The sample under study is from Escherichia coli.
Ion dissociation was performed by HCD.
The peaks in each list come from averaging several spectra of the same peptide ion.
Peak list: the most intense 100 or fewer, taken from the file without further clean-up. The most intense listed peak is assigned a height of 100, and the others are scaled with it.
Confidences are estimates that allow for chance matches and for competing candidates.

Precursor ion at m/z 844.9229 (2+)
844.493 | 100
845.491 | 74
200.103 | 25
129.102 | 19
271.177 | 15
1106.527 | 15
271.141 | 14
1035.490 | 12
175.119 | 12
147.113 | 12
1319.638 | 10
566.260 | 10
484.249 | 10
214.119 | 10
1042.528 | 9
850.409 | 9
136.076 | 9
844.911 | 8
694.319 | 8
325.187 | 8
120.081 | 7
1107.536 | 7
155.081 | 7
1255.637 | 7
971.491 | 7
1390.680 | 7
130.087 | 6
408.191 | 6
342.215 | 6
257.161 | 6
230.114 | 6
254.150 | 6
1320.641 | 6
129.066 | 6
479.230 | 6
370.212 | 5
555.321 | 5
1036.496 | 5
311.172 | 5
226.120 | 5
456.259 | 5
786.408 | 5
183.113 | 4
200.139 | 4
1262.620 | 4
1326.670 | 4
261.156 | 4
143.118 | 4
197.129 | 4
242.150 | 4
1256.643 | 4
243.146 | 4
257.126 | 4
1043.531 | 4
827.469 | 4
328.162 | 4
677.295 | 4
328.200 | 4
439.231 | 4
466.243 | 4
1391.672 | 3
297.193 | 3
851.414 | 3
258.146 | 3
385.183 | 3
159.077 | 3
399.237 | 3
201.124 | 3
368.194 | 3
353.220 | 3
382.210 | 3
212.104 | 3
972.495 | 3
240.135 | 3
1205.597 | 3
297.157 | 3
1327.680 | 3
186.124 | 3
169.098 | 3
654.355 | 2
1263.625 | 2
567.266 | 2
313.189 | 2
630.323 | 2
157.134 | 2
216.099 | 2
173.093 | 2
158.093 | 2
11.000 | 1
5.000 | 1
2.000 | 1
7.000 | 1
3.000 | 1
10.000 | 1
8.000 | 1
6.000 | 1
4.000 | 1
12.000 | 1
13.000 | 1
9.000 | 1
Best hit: AGAVAGGVAGQGVQSAM(+15.99)NK
Probability correct: 99%
Mods: oxidation on M17; Elemental formula: C68H117N23O25S; Monoisotopic mass: 1687.8312 Da; Explained intensity: 44%; Bonds covered: 15 of 18; Protein match: Outer membrane lipoprotein SlyB (slyB, P0A905); Species: Escherichia coli
Marked peaks: 129.07 b(2) | 129.10 y(1)-H2O | 130.09 y(1)-NH3 | 147.11 y(1) | 200.10 b(3) | 214.12 GGV internal | 242.15 AVA internal | 243.15 y(2)-H2O | 257.13 AGQ internal | 261.16 y(2) | 342.22 a(5) | 370.21 b(5) | 408.19 y(3) | 456.26 a(7) | 466.24 b(7)-H2O | 479.23 y(4) | 484.25 b(7) | 566.26 y(5) | 567.27 y(5) isotope | 630.32 y(6)-CH4SO | 654.36 b(9) | 677.30 y(6)-NH3 | 694.32 y(6) | 786.41 y(8)-CH4SO | 850.41 y(8) | 851.41 y(8) isotope | 971.49 y(10)-CH4SO | 972.50 y(10)-CH4SO isotope | 1035.49 y(10) | 1036.50 y(10) isotope | 1042.53 y(11)-CH4SO | 1043.53 y(11)-CH4SO isotope | 1106.53 y(11) | 1107.54 y(11) isotope | 1205.60 y(12) | 1255.64 y(14)-CH4SO | 1256.64 y(14)-CH4SO isotope | 1262.62 y(13) | 1263.63 y(13) isotope | 1319.64 y(14) | 1320.64 y(14) isotope | 1326.67 y(15)-CH4SO | 1327.68 y(15)-CH4SO isotope | 1390.68 y(15) | 1391.67 y(15) isotope